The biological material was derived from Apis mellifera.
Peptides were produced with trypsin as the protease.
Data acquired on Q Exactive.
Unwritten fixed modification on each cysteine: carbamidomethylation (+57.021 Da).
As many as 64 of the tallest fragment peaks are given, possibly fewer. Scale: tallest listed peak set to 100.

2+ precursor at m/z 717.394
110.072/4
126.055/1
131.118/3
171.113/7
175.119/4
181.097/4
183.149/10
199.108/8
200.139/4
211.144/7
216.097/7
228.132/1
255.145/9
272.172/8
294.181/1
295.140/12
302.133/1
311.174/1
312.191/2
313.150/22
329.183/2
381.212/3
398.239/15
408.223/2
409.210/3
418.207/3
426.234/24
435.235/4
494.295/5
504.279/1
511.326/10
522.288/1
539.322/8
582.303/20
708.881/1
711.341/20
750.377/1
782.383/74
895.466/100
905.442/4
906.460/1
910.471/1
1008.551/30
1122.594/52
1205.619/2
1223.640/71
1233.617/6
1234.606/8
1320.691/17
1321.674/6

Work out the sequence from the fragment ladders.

The precursor ion (m/z 717.394, charge 2+) has a neutral mass of 1432.773 Da.

y series, C-terminal residue first, counted from water plus a proton (19.018):
y1 175.119: +156.101 = R
y2 272.172: +97.053 = P
y3 435.235: +163.063 = Y
y4 582.303: +147.068 = F
y5 711.341: +129.038 = E
y6 782.383: +71.042 = A
y7 895.466: +113.083 = L/I
y8 1008.551: +113.085 = L/I
y9 1122.594: +114.043 = N
y10 1223.640: +101.046 = T
y11 1320.691: +97.051 = P
Between the last y ion and the whole peptide (MH+): 113.09 = L/I

We read the b series from the N-terminus, starting from a proton (1.007):
b2 211.144: +210.137 = a gap (could be L/I + P, in either order)
b3 312.191: +101.047 = T
b4 426.234: +114.043 = N
b5 539.322: +113.088 = L/I

Calculated mass 1432.771 Da; matched peptide IPTNILAEFYPR. The ladders do not distinguish L from I.

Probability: 99%
Explained peaks: PT-CO internal 171.11 | y1 175.12 | PT-H2O internal 181.10 | a2 183.15 | PT internal 199.11 | NI-CO internal 200.14 | b2 211.14 | TN internal 216.10 | NI internal 228.13 | y2-NH3 255.15 | y2 272.17 | b3-H2O 294.18 | PTN-H2O internal 295.14 | b3 312.19 | PTN internal 313.15 | TNI internal 329.18 | a4 398.24 | b4-H2O 408.22 | b4-NH3 409.21 | y3-NH3 418.21 | b4 426.23 | y3 435.24 | a5 511.33 | b5-NH3 522.29 | b5 539.32 | y4 582.30 | prec-NH3++ 708.88 | y5 711.34 | y6 782.38 | y7 895.47 | y8 1008.55 | y9 1122.59 | y10 1223.64 | y11 1320.69